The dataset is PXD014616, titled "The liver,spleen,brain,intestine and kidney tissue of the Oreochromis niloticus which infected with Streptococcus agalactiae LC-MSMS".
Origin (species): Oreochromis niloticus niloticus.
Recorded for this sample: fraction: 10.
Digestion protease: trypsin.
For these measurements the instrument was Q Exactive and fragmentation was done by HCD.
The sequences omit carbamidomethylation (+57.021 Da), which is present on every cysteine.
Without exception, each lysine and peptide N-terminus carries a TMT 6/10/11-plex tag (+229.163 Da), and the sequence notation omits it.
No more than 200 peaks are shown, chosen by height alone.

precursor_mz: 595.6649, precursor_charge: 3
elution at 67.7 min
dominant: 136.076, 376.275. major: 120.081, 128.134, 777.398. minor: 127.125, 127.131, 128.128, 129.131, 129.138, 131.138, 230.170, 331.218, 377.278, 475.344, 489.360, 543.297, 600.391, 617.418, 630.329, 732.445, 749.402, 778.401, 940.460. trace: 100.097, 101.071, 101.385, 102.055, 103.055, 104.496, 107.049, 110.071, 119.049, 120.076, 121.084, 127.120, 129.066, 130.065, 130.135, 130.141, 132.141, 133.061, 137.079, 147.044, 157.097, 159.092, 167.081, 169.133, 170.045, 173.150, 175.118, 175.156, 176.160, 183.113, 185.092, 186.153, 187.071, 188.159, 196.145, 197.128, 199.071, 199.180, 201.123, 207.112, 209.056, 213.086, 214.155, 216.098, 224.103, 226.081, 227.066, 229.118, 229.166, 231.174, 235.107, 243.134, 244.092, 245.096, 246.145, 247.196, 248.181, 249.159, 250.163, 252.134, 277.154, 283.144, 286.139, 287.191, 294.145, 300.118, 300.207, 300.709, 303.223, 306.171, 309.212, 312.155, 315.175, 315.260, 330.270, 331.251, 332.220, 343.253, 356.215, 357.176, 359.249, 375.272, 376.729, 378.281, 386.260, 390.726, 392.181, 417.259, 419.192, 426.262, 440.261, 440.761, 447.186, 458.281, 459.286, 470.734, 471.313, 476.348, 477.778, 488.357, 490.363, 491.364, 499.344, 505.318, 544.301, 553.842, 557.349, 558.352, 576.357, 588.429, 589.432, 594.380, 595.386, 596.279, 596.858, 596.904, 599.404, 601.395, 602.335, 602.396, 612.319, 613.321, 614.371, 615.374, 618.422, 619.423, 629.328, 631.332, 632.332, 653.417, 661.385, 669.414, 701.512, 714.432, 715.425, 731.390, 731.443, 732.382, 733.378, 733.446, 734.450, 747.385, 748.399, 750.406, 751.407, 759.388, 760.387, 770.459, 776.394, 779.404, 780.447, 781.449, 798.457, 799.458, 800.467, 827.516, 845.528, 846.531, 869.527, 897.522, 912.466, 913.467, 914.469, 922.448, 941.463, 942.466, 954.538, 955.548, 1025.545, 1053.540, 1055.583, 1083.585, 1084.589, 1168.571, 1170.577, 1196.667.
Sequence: TPDSFYIDQIK - 99%
Modified residues: only the fixed ones
Monoisotopic mass: 1783.9762 Da
Mass error: -1.9 ppm
Matched intensity: 83%
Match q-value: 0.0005
Protein: Collagen type VI alpha 1 chain (COL6A1, A0A669E637)
Organism: Oreochromis niloticus
Neutral mass: 1783.973 Da
Peak assignments:
imm Y	136.08
y1	376.28
imm F	120.08
b5	777.40
reporter ion	128.13
reporter ion	128.13
reporter ion	129.13
reporter ion	129.14
b4	630.33
y2	489.36
intact tag	230.17
reporter ion	127.13
reporter ion	131.14
reporter ion	127.13
b6	940.46
a5	749.40
y4	732.45
b1	331.22
b3	543.30
b5 isotope	778.40
y3	617.42
y3-NH3	600.39
y1 isotope	377.28
a6	912.47
b6 isotope	941.46
b4-H2O	612.32
internal-DQ	244.09
imm Y isotope	137.08
b4 isotope	631.33
a5 isotope	750.41
y4 isotope	733.45
y2 isotope	490.36
internal-YI-CO	249.16
imm Q	101.07
y5	845.53
a6 isotope	913.47
b5-H2O	759.39
a1	303.22
b5 2nd isotope	779.40
internal-ID	229.12
y3 isotope	618.42
b3 isotope	544.30
b8	1168.57
imm F isotope	121.08
b1 isotope	332.22
reporter ion	130.14
y3-NH3 isotope	601.40
y1-NH3	359.25
internal-IDQ	357.18
internal-ID-CO	201.12
a4	602.34
internal-YID	392.18
y4-NH3	715.43
intact tag isotope	231.17
b6 2nd isotope	942.47
internal-YI	277.15
internal-PDS	300.12
b5-H2O isotope	760.39
a5 2nd isotope	751.41
b4 2nd isotope	632.33
b4-H2O isotope	613.32
y5 isotope	846.53
a6 2nd isotope	914.47
y3-H2O	599.40
y4-H2O	714.43
internal-YI-CO isotope	250.16
reporter ion	130.14
internal-DQ-CO	216.10
internal-SF-CO	207.11
y4 2nd isotope	734.45
y3 2nd isotope	619.42
reporter ion isotope	132.14
y1 2nd isotope	378.28
internal-PDSF	447.19
b6-H2O	922.45
a7	1025.55
b7	1053.54
internal-PD	213.09
y3-NH3 2nd isotope	602.40
internal-PD-CO	185.09
reporter ion	127.12
y3^2	309.21
internal-SF	235.11
y5-H2O	827.52
internal-DQ isotope	245.10
y2 2nd isotope	491.36